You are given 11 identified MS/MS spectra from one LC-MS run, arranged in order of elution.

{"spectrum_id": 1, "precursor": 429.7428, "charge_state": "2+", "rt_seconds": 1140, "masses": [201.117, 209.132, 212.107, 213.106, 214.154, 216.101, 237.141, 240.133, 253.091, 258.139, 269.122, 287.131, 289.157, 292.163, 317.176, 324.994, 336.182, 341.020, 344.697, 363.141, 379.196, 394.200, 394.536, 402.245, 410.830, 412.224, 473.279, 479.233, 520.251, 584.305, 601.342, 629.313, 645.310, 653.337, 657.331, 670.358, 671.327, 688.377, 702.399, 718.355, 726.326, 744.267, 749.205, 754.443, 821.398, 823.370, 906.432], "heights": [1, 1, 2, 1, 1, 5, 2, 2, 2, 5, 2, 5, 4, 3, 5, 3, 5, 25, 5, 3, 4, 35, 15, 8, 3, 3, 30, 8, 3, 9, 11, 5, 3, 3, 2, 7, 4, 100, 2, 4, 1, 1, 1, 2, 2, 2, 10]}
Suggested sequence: AVSQALNR - firm
Mods: none; Intensity explained: 52%; Bonds covered: 5 of 7; Order not shown by the fragments: A1-V2, N7-R8
Peak assignments:
m/z 289.157: y2
m/z 402.245: y3
m/z 473.279: y4
m/z 237.141: y4++
m/z 601.342: y5
m/z 688.377: y6
m/z 344.697: y6++
m/z 584.305: y5-NH3
m/z 670.358: y6-H2O
m/z 336.182: y6-NH3++
m/z 240.133: b3-H2O
m/z 269.122: int. SQA-H2O
m/z 287.131: int. SQA

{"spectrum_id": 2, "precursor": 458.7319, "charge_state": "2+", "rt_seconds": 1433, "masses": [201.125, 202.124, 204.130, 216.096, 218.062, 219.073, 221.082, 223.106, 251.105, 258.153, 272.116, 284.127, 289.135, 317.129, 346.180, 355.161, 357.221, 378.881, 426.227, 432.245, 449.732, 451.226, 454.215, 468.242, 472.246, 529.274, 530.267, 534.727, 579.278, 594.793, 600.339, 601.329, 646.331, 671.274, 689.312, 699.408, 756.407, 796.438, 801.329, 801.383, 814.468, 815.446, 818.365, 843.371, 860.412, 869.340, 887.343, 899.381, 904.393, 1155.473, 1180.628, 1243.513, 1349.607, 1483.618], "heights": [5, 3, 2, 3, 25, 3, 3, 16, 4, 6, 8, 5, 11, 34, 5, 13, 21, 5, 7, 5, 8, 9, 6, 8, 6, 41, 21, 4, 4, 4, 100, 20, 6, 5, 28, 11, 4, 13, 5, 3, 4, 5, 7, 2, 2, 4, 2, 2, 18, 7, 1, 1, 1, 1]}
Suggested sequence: C[+57.0215]GVPADAVK - firm
Mods: carbamidomethylation on C1; Intensity explained: 40%; Bonds covered: 4 of 8; Order not shown by the fragments: C1-G2, P4-A5, D6-A7, V8-K9
Peak assignments:
m/z 432.245: y4
m/z 600.339: y6
m/z 699.408: y7
m/z 218.062: b2
m/z 317.129: b3
m/z 671.274: b7
m/z 289.135: a3
m/z 449.732: p-H2O++
m/z 284.127: int. PAD
m/z 355.161: int. PADA

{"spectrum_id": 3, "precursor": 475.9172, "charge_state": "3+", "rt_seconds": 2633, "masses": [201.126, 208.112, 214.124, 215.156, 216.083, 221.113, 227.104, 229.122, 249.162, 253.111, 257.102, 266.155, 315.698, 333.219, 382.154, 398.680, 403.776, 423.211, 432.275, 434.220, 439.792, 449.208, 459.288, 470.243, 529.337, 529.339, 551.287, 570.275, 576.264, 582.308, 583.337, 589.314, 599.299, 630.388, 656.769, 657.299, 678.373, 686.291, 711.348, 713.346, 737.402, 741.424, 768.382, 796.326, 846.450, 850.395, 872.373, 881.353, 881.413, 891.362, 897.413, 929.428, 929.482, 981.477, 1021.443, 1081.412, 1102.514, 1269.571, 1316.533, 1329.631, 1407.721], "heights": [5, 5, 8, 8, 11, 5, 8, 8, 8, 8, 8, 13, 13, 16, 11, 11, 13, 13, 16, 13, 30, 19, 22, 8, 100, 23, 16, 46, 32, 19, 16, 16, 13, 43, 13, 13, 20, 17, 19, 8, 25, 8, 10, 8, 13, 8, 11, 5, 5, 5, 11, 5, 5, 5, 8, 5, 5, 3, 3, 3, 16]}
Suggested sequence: LGHDFPETPVSVK - good
Mods: none; Intensity explained: 35%; Bonds covered: 5 of 12; Order not shown by the fragments: L1-F5, P6-E7, S11-K13
Peak assignments:
m/z 333.219: y3
m/z 432.275: y4
m/z 529.337: y5
m/z 630.388: y6
m/z 315.698: y6++
m/z 570.275: b5
m/z 398.680: b7++
m/z 897.413: b8
m/z 449.208: b8++
m/z 741.424: y7-H2O
m/z 551.287: y10-NH3++
m/z 470.243: p-NH3+++

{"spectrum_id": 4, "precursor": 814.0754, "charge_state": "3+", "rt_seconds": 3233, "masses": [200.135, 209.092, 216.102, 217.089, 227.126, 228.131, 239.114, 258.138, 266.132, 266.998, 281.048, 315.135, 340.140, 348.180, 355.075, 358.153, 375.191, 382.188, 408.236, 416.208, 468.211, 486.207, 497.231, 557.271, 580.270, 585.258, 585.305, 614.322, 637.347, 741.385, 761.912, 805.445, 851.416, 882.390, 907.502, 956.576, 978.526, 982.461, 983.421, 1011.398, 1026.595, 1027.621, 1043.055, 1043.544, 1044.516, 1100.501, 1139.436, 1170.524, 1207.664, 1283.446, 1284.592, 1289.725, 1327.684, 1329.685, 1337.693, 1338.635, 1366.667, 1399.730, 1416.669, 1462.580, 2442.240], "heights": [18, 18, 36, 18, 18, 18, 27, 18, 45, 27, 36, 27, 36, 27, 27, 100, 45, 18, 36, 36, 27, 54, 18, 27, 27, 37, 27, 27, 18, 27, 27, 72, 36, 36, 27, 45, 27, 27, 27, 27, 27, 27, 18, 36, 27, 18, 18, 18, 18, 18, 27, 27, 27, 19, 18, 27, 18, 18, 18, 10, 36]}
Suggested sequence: YGHQVAENTIGNIHTHFINFK - good
Mods: none; Intensity explained: 25%; Bonds covered: 6 of 20; Order not shown by the fragments: Y1-H3, V5-I10, G11-N12, H14-T15, H16-K21
Peak assignments:
m/z 805.445: y6
m/z 1043.544: y8
m/z 1327.684: y11
m/z 358.153: b3
m/z 486.207: b4
m/z 557.271: b10++
m/z 1284.592: b12
m/z 340.140: b3-H2O
m/z 882.390: b8-NH3
m/z 983.421: b9-NH3

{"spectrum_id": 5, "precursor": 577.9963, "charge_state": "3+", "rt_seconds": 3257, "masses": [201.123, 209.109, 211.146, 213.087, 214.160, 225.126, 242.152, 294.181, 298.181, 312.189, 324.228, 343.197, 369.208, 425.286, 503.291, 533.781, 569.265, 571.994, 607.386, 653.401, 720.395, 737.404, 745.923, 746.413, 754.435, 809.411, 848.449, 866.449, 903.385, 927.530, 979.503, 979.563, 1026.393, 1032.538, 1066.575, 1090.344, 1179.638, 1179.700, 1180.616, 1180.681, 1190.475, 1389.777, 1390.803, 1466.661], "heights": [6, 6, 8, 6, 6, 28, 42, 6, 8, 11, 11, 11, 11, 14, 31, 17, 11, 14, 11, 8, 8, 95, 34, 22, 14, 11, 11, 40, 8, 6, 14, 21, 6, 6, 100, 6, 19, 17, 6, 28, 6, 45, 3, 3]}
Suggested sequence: LQTPIISIEPHSAAVR - good
Mods: none; Intensity explained: 68%; Bonds covered: 7 of 15; Order not shown by the fragments: L1-Q2, P4-I5, S7-I8, P10-H11, S12-R16
Peak assignments:
m/z 503.291: y5
m/z 737.404: y7
m/z 369.208: y7++
m/z 866.449: y8
m/z 1066.575: y10
m/z 533.781: y10++
m/z 1179.638: y11
m/z 1389.777: y13
m/z 745.923: y14++
m/z 242.152: b2
m/z 343.197: b3
m/z 848.449: y8-H2O
m/z 225.126: b2-NH3
m/z 571.994: p-H2O+++
m/z 201.123: int. IS
m/z 211.146: int. PI
m/z 294.181: int. TPI-H2O
m/z 312.189: int. TPI
m/z 324.228: int. PII

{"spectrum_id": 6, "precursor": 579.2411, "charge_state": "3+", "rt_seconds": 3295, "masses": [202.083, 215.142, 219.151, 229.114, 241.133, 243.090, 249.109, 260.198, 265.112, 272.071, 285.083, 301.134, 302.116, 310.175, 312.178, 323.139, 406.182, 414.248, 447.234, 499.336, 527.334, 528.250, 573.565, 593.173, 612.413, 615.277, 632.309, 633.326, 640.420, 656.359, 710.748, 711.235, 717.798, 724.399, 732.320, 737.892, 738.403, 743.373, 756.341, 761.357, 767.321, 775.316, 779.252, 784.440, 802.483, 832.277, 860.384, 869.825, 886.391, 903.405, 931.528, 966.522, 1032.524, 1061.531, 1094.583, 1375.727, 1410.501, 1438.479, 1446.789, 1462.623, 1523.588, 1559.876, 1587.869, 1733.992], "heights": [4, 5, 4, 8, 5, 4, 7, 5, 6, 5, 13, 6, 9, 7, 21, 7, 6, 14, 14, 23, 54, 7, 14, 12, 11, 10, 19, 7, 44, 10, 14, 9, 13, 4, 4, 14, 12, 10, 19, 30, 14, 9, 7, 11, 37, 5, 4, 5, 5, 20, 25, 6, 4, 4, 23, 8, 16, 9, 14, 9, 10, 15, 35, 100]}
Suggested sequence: WDLEC[+57.0215]EFNNTDHR - good
Mods: carbamidomethylation on C5; Intensity explained: 13%; Bonds covered: 6 of 12; Order not shown by the fragments: L3-E6, T10-D11, H12-R13
Peak assignments:
m/z 312.178: y2
m/z 528.250: y4
m/z 756.341: y6
m/z 903.405: y7
m/z 717.798: y11++
m/z 775.316: y12++
m/z 302.116: b2
m/z 886.391: y7-NH3
m/z 573.565: p-NH3+++

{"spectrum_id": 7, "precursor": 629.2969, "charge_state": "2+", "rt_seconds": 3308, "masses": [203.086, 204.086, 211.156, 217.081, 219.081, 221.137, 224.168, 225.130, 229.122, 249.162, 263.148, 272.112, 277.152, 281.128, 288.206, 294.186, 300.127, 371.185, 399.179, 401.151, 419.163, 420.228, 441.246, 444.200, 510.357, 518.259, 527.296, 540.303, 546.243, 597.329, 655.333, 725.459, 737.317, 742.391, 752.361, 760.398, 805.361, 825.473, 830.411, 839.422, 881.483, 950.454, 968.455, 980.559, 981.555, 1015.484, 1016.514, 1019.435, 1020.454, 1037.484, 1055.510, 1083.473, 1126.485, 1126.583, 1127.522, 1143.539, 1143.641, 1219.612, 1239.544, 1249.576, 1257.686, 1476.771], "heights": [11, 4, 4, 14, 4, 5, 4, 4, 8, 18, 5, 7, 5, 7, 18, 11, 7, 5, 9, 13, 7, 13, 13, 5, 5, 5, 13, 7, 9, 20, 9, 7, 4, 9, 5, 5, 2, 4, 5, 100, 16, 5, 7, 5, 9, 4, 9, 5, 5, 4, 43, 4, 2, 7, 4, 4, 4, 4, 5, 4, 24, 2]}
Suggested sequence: MASEPSDVFFK - firm
Mods: none; Intensity explained: 44%; Bonds covered: 7 of 10; Order not shown by the fragments: M1-A2, D7-V8, F10-K11
Peak assignments:
m/z 294.186: y2
m/z 441.246: y3
m/z 655.333: y5
m/z 742.391: y6
m/z 839.422: y7
m/z 968.455: y8
m/z 1055.510: y9
m/z 203.086: b2
m/z 419.163: b4
m/z 277.152: y2-NH3
m/z 950.454: y8-H2O
m/z 1037.484: y9-H2O
m/z 272.112: b3-H2O
m/z 401.151: b4-H2O
m/z 217.081: int. SE

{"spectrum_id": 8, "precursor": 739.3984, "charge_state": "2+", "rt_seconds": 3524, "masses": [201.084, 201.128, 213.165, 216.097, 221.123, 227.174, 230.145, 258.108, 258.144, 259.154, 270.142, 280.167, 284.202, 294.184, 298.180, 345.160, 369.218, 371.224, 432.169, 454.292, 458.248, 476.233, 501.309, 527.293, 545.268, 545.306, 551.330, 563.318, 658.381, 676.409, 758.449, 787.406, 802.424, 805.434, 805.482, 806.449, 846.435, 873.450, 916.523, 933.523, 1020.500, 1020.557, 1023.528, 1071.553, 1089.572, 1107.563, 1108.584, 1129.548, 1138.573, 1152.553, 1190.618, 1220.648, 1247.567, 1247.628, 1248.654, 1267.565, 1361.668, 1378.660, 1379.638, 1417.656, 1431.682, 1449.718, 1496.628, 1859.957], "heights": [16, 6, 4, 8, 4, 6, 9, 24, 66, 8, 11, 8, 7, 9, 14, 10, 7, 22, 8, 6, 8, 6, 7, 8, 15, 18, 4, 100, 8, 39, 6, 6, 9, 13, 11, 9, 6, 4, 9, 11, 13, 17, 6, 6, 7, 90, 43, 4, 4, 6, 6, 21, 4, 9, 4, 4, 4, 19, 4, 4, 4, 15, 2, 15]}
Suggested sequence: SGLISSQELPATFK - good
Mods: none; Intensity explained: 51%; Bonds covered: 6 of 13; Order not shown by the fragments: S1-L3, S5-Q7, P10-T12, F13-K14
Peak assignments:
m/z 294.184: y2
m/z 563.318: y5
m/z 676.409: y6
m/z 805.434: y7
m/z 1107.563: y10
m/z 1220.648: y11
m/z 258.144: b3
m/z 371.224: b4
m/z 545.306: y5-H2O
m/z 658.381: y6-H2O
m/z 458.248: y8-H2O++
m/z 1089.572: y10-H2O
m/z 216.097: int. SQ
m/z 227.174: int. LI
m/z 270.142: int. PAT
m/z 432.169: int. SSQE
Probable co-eluting peptide: AEGVPTVIAMGTDTDQDVLRK, 3+, precursor 739.38. Ions: b2 201.084, b3 258.108, y6 758.449, y12 1378.660, y17 1859.957

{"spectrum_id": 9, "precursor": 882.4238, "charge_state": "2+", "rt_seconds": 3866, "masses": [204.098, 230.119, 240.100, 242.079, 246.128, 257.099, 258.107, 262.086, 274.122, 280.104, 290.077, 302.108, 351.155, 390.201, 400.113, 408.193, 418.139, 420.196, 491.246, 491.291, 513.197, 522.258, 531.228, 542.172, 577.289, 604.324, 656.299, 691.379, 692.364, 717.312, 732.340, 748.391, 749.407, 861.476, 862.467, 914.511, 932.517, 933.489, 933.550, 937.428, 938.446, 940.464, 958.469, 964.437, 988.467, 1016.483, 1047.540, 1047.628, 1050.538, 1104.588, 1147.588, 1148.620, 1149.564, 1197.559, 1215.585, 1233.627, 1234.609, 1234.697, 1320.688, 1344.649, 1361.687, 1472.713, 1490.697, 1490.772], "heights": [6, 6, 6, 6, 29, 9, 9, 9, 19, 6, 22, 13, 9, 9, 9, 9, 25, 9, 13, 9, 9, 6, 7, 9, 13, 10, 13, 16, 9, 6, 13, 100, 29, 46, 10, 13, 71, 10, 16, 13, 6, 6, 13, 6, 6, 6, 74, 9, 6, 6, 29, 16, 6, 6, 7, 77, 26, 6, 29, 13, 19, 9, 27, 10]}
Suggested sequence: IC[+57.0215]EQWDALGSLTQSR - firm
Mods: carbamidomethylation on C2; Intensity explained: 53%; Bonds covered: 8 of 14; Order not shown by the fragments: I1-C2, S10-R15
Peak assignments:
m/z 691.379: y6
m/z 748.391: y7
m/z 861.476: y8
m/z 932.517: y9
m/z 1047.540: y10
m/z 1233.627: y11
m/z 1361.687: y12
m/z 1490.697: y13
m/z 274.122: b2
m/z 531.228: b4
m/z 717.312: b5
m/z 914.511: y9-H2O
m/z 1344.649: y12-NH3
m/z 1472.713: y13-H2O
m/z 246.128: a2
m/z 240.100: int. EQ-H2O
m/z 258.107: int. EQ
m/z 418.139: int. C[+57.0215]EQ

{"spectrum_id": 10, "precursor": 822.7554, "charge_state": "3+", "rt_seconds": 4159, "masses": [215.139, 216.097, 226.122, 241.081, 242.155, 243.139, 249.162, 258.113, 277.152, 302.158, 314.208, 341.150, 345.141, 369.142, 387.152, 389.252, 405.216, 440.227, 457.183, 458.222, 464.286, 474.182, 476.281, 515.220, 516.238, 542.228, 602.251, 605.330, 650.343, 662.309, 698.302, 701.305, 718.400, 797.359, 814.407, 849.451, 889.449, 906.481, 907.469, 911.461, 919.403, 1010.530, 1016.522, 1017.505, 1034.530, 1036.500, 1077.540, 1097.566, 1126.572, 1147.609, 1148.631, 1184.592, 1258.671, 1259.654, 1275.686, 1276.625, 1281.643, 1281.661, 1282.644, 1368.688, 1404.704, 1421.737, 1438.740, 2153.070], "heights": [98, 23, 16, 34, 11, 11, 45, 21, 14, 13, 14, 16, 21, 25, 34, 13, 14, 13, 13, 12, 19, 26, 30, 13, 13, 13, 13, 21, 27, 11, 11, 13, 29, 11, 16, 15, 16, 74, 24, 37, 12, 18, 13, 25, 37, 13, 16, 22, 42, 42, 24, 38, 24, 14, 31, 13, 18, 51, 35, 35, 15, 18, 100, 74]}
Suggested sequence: TIVSQEEQIYQLQGMLESNKK - firm
Mods: none; Intensity explained: 53%; Bonds covered: 12 of 20; Order not shown by the fragments: T1-I2, S4-I9, N19-K21
Peak assignments:
m/z 389.252: y3
m/z 476.281: y4
m/z 605.330: y5
m/z 718.400: y6
m/z 849.451: y7
m/z 906.481: y8
m/z 1034.530: y9
m/z 1147.609: y10
m/z 1275.686: y11
m/z 1438.740: y12
m/z 2153.070: y18
m/z 1126.572: y19++
m/z 215.139: b2
m/z 314.208: b3
m/z 889.449: y8-NH3
m/z 1016.522: y9-H2O
m/z 1017.505: y9-NH3
m/z 1421.737: y12-NH3
m/z 1010.530: b9-H2O
m/z 216.097: int. SQ
m/z 345.141: int. SQE
m/z 369.142: int. QEE-H2O
m/z 387.152: int. QEE
m/z 405.216: int. QIY
m/z 474.182: int. SQEE

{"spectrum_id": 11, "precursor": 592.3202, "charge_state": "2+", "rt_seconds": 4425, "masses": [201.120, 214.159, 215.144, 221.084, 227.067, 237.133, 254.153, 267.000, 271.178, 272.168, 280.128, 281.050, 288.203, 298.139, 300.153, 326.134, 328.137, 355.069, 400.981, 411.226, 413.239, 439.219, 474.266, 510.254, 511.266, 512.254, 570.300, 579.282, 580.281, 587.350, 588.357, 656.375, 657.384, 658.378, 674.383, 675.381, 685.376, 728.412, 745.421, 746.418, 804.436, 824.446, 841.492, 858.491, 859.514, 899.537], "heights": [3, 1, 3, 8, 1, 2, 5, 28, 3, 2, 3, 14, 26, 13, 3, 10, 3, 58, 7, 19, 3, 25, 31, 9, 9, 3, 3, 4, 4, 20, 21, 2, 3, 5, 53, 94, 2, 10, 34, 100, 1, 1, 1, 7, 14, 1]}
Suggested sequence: [-17.0265]-QDVLASLGELR - firm
Mods: cyclisation to pyroglutamate on the N-terminus; Intensity explained: 38%; Bonds covered: 7 of 10; Order not shown by the fragments: Q1-D2, G8-E9, L10-R11
Peak assignments:
m/z 288.203: y2
m/z 474.266: y4
m/z 587.350: y5
m/z 674.383: y6
m/z 745.421: y7
m/z 227.067: b2
m/z 326.134: b3
m/z 439.219: b4
m/z 510.254: b5
m/z 271.178: y2-NH3
m/z 656.375: y6-H2O
m/z 579.282: b6-H2O
m/z 298.139: a3
m/z 411.226: a4
m/z 300.153: int. LGE
m/z 413.239: int. LGEL

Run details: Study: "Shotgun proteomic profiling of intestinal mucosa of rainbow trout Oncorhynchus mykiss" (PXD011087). Species sampled: Oncorhynchus mykiss. The sample: material: posterior intestinal mucosa; treatment: mock exposure (sterile tryptic soya broth); time: 3 days post exposure; extract: FASP tryptic digest. Digestion enzyme: trypsin. The instrument was TripleTOF 5600.